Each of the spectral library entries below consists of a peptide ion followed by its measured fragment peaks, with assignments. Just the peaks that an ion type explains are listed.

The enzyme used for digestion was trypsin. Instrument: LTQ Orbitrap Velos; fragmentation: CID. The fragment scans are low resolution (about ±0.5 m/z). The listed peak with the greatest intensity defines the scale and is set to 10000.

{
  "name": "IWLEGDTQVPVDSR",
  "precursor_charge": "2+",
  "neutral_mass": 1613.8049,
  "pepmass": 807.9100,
  "peak_list": [[300.1,521,"b2"],[542.4,357,"b4"],[573.3,10000,"y5"],[658.3,983,"y12^2"],[672.4,1904,"y6"],[714.2,427,"b6"],[783.5,527,"y7-17"],[799.0,544,"precursor-18^2"],[901.5,670,"y8"],[943.6,2786,"b8"],[944.5,576,"b8+i"],[1014.6,1406,"a9"],[1016.5,468,"y9"],[1024.6,1538,"b9-18"],[1042.5,6431,"b9"],[1056.6,435,"y10-17"],[1073.5,1791,"y10"],[1202.6,1558,"y11"],[1238.7,373,"b11"],[1315.7,1289,"y12"],[1353.7,375,"b12"]]
}
Confidence: high

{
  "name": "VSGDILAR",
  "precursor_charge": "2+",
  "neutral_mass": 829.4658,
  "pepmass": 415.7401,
  "peak_list": [[159.0,1007,"a2"],[175.2,255,"y1"],[187.1,2278,"b2"],[216.1,1758,"a3"],[226.2,220,"b3-18"],[246.1,833,"y2"],[359.2,2891,"y3"],[366.2,261,"y7^2"],[406.7,5454,"precursor-18^2"],[444.3,287,"a5"],[454.2,276,"b5-18"],[472.3,2482,"b5 or y4"],[585.3,570,"b6"],[587.4,618,"y5"],[644.4,10000,"y6"],[645.4,1185,"y6+i"],[656.4,247,"b7"],[713.4,267,"y7-18"],[731.4,4417,"y7"],[732.4,592,"y7+i"]]
}
Confidence: high

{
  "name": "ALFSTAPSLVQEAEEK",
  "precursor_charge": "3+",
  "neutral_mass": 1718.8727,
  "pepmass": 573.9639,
  "peak_list": [[405.2,1398,"y3"],[416.8,1543,"y7^2"],[476.4,1665,"y4"],[494.4,3181,"b10^2"],[565.2,6021,"y10^2"],[591.4,1664,"b6"],[601.0,1246,"y11^2"],[605.2,2361,"y5"],[658.7,1697,"b13^2"],[695.1,2177,"y13^2"],[733.4,4651,"y6"],[734.4,1196,"y6+i"],[768.7,10000,"y14^2"],[832.6,1082,"y7"],[888.6,1833,"b9"]]
}
Confidence: high

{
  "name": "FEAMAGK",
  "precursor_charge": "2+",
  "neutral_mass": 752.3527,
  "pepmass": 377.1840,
  "peak_list": [[186.1,202,"y2-18"],[249.1,2869,"a2"],[275.2,247,"y3"],[277.1,4158,"b2"],[348.1,616,"b3"],[368.2,1205,"precursor-18^2"],[406.3,628,"y4"],[477.3,10000,"y5"],[478.3,1047,"y5+i"],[606.4,978,"y6"]]
}
Confidence: high